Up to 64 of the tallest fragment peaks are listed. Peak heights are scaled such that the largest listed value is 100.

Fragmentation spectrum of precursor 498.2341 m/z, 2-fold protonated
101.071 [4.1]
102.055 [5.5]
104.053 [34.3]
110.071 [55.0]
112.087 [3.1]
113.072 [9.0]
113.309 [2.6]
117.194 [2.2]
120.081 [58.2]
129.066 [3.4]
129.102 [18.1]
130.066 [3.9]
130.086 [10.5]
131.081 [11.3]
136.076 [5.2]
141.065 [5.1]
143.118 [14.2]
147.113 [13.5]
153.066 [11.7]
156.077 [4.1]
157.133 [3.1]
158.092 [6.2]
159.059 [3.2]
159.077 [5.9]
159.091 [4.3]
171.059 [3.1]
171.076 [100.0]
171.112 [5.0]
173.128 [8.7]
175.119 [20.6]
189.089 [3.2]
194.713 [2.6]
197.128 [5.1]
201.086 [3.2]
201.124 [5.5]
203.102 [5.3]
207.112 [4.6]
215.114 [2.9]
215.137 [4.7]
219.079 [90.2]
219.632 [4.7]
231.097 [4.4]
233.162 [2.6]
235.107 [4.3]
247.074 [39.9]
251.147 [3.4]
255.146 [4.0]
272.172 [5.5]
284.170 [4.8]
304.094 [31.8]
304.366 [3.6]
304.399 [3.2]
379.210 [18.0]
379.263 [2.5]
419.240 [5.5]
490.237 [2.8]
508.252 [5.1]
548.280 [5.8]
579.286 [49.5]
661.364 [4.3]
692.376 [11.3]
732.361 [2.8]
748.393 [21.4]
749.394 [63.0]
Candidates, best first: {"DMGLAEFGR": 0.99}
Mods: none; Chemical formula: C42H66N12O14S; Share of listed intensity explained: 54%; Measured neutral mass: 994.454 Da; Stretches of unproven order: D1-M2, F7-G8
Fragment ions:
101.071 [4.1] = n/a
102.055 [5.5] = E immonium
104.053 [34.3] = M immonium
110.071 [55.0] = n/a
112.087 [3.1] = R-17 immonium
113.072 [9.0] = n/a
113.309 [2.6] = n/a
117.194 [2.2] = n/a
120.081 [58.2] = F immonium
129.066 [3.4] = n/a
129.102 [18.1] = n/a
130.066 [3.9] = n/a
130.086 [10.5] = n/a
131.081 [11.3] = n/a
136.076 [5.2] = n/a
141.065 [5.1] = n/a
143.118 [14.2] = internal-GL-28
147.113 [13.5] = n/a
153.066 [11.7] = n/a
156.077 [4.1] = n/a
157.133 [3.1] = n/a
158.092 [6.2] = y1-17
159.059 [3.2] = n/a
159.077 [5.9] = n/a
159.091 [4.3] = n/a
171.059 [3.1] = n/a
171.076 [100.0] = n/a
171.112 [5.0] = internal-GL
173.128 [8.7] = n/a
175.119 [20.6] = y1
189.089 [3.2] = n/a
194.713 [2.6] = n/a
197.128 [5.1] = n/a
201.086 [3.2] = internal-AE
201.124 [5.5] = n/a
203.102 [5.3] = n/a
207.112 [4.6] = n/a
215.114 [2.9] = y2-17
215.137 [4.7] = n/a
219.079 [90.2] = a2
219.632 [4.7] = n/a
231.097 [4.4] = n/a
233.162 [2.6] = n/a
235.107 [4.3] = n/a
247.074 [39.9] = b2
251.147 [3.4] = n/a
255.146 [4.0] = n/a
272.172 [5.5] = n/a
284.170 [4.8] = n/a
304.094 [31.8] = b3
304.366 [3.6] = n/a
304.399 [3.2] = n/a
379.210 [18.0] = y3
379.263 [2.5] = n/a
419.240 [5.5] = n/a
490.237 [2.8] = y4-18
508.252 [5.1] = y4
548.280 [5.8] = n/a
579.286 [49.5] = y5
661.364 [4.3] = n/a
692.376 [11.3] = y6
732.361 [2.8] = y7-17
748.393 [21.4] = n/a
749.394 [63.0] = y7

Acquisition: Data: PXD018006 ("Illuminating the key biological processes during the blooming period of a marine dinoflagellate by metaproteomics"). The specimen is from Prorocentrum donghaiense. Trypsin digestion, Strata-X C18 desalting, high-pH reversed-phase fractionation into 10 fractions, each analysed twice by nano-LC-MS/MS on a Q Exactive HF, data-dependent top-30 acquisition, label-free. Recorded for this sample: material: cells (field phytoplankton); setting: coastal sea, dinoflagellate bloom area; extract: tryptic peptides, high-pH reversed-phase fraction. Digested with trypsin. Acquisition: HCD on Q Exactive HF.